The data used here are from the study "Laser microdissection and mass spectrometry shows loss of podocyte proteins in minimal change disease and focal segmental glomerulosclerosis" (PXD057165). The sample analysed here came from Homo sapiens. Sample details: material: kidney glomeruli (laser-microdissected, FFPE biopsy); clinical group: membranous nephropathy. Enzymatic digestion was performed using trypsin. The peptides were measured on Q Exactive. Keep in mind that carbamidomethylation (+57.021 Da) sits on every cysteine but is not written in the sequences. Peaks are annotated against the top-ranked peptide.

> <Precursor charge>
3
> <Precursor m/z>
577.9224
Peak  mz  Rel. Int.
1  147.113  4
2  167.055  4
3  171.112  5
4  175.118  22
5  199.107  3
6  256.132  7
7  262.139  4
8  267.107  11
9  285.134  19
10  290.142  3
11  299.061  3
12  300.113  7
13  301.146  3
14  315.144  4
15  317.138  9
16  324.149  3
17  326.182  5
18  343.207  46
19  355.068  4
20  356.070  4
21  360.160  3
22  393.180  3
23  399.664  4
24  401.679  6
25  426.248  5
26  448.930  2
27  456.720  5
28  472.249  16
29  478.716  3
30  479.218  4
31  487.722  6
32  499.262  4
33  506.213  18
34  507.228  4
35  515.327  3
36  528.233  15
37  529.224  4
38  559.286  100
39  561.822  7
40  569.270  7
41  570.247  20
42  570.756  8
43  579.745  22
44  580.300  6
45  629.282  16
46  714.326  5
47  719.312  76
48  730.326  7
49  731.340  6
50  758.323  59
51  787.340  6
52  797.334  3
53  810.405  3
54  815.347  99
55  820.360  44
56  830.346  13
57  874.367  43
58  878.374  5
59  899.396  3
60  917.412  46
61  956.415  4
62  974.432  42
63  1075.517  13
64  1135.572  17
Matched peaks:
175.12,y_1+
343.21,y_3+
472.25,y_4+
559.29,y_5+
719.31,y_6+
360.16,y_6++
820.36,y_7+
917.41,y_8+
974.43,y_9+
487.72,y_9++
317.14,b_2+
528.23,b_4+
629.28,b_5+
315.14,b_5++
758.32,b_6+
815.35,b_7+
507.23,b_9++
326.18,y_3-NH3+
401.68,y_7-H2O++
899.40,y_8-H2O+
956.42,y_9-H2O+
478.72,y_9-H2O++
300.11,b_2-NH3+
797.33,b_7-H2O+
399.66,b_7-NH3++
730.33,a_6+
171.11,int PT-CO
199.11,int PT
Suggested sequence: CRPNTQ[Deamidated]GPTCSEPAR - very strong
Modifications: deamidation on Q6 | Molecular formula: C67H110N24O26S2 | Theoretical neutral mass: 1730.7465 Da | Bonds covered: 11 of 14 | Source protein: Laminin subunit alpha-5 (LAMA5, O15230) | Species: Homo sapiens | Order not shown by the fragments: C1-R2, P3-N4, P13-A14